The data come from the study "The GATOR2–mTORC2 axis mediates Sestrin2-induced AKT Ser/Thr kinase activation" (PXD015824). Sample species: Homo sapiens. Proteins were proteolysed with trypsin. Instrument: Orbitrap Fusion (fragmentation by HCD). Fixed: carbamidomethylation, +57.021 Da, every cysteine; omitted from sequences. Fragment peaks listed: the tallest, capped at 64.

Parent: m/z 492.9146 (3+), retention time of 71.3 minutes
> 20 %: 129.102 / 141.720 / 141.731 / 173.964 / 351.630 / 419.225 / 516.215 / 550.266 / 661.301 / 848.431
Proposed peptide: AGQCVIGLQMGTNK (90%)
Modified residues: only the fixed ones
Calculated monoisotopic mass: 1475.7225 Da
Matched intensity: 78%
Backbone bonds with an ion: 4 of 13
Measured neutral mass: 1475.722 Da
Matched peaks: 419.225 (y4) | 550.266 (y5) | 848.431 (y8) | 516.215 (b5) | 129.102 (y1-18) | 661.301 (y6-17)